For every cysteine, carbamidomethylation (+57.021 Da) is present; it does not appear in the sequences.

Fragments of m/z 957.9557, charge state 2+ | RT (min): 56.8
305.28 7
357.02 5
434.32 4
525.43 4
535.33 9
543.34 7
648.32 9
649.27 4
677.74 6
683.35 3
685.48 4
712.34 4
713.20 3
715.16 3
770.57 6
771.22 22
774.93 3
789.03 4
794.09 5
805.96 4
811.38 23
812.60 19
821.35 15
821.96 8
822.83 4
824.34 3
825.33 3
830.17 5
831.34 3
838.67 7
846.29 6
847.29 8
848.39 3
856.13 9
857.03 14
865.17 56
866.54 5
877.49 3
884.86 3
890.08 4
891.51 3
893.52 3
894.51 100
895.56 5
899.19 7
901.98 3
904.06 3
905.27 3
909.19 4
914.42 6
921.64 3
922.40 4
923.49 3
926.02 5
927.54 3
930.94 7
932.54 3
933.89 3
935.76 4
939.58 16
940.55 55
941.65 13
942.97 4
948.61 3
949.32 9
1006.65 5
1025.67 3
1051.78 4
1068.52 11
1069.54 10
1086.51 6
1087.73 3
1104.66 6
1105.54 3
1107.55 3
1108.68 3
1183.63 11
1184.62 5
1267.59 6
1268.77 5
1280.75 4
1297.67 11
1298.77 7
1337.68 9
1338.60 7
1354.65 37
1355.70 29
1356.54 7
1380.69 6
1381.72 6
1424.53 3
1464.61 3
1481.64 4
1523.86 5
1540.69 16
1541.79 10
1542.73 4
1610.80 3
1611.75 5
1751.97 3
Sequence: SVSTWGNDKEYLTESAK
Confidence in the match: 99%
Elemental formula: C83H127N21O31; Calculated mass: 1913.9007 Da; Mass error: -2.0 ppm; Intensity explained: 52%; Bonds covered: 14 of 16; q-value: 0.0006; Observed mass: 1913.897 Da
Assigned peaks: y15^2+ = 865.17, y8 = 940.55, y12 = 1354.65, y12 isotope = 1355.70, y7 = 811.38, y13^2+ = 771.22, y13 = 1540.69, y14^2+ = 821.35, y8 isotope = 941.65, y10 = 1183.63, y9 = 1068.52, y11 = 1297.67, y13 isotope = 1541.79, y6 = 648.32, y5 = 535.33, y15-18^2+ = 856.13, y12-17 = 1337.68, b8 = 847.29, y11 isotope = 1298.77, y12-17 isotope = 1338.60, b5-18 = 543.34, y3 = 305.28, b12 isotope = 1381.72, b11 = 1267.59, b12 = 1380.69, y16^2+ = 914.42, b10-18 = 1086.51, y10 isotope = 1184.62, b11 isotope = 1268.77, y8-18 = 922.40, y4 = 434.32, b13 = 1481.64, b14 = 1610.80, b13-17 = 1464.61, b8 isotope = 848.39

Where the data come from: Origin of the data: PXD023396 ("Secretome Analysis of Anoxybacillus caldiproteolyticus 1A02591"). Organism(s): Thermaerobacillus caldiproteolyticus. Recorded for this sample: strain: 1A02591; material: culture supernatant (secretome); medium: casein medium (0.3% casein, 0.2% yeast extract, artificial seawater, pH 7.5); time: 12 h growth at 55°C; extract: TCA/acetone precipitated proteins, trypsin digest; genome: JAEILW000000000. Cleaved with trypsin. MS instrument: LTQ Orbitrap Elite | fragmentation: CID. Fragment masses are of low resolution, good to about 0.5 m/z.